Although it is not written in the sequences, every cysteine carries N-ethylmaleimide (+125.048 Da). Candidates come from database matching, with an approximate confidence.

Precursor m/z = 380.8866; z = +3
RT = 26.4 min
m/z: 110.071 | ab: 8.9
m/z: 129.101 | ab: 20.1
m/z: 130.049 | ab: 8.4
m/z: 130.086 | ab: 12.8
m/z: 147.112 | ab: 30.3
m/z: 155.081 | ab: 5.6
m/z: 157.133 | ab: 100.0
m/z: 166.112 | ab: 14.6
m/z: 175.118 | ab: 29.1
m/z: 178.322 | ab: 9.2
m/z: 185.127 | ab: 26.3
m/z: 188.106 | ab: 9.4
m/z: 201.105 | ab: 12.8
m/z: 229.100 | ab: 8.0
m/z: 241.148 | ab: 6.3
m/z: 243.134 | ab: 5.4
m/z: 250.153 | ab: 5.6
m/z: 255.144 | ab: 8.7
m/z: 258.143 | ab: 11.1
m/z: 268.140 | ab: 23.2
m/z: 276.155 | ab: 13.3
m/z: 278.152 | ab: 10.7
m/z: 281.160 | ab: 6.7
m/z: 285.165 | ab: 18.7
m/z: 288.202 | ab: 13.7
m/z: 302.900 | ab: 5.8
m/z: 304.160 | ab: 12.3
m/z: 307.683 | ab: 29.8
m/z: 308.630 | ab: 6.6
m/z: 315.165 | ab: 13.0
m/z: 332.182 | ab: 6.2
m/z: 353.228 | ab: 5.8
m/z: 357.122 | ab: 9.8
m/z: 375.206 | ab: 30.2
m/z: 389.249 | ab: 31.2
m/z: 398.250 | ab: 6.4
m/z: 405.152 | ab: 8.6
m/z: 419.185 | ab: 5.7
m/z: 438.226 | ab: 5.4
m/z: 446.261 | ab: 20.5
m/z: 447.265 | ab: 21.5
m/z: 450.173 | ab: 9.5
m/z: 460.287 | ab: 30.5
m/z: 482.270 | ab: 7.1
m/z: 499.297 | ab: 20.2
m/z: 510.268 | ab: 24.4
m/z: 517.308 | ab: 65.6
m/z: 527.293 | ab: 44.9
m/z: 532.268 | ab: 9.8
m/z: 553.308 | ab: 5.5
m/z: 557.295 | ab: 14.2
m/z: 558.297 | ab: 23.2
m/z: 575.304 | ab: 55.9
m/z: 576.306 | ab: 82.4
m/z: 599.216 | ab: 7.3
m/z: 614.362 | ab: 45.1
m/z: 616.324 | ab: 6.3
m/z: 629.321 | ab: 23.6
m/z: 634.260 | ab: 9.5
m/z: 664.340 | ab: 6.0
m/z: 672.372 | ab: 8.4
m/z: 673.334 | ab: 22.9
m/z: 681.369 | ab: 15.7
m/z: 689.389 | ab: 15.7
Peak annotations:
mz,ion
175.12,y1
288.20,y2
389.25,y3
460.29,y4
517.31,y5
614.36,y6
307.68,y6^2+
285.17,b2
398.25,b3
527.29,b4
681.37,b6
499.30,y5-H2O
250.15,y5-H2O^2+
268.14,b2-NH3
510.27,b4-NH3
255.14,b4-H2O^2+
304.16,b5-NH3^2+
664.34,b6-NH3
332.18,b6-H2O^2+
Hits:
- QRIEPGATLR, firm, 99%
PTMs: none
Molecular formula: C48H85N17O15
Error: -2.7 ppm
Explained intensity: 37%
Backbone bonds with an ion: 8 of 9
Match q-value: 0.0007
Precursor neutral mass: 1139.638 Da

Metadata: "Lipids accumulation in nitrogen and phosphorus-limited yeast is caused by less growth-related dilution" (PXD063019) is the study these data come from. The study covers Yarrowia lipolytica and Rhodotorula toruloides. The sample: strain: IFO0880; material: cells; method: label-free data-dependent acquisition, Orbitrap Fusion Lumos. The proteins were cleaved with trypsin. Peptides were fragmented with HCD.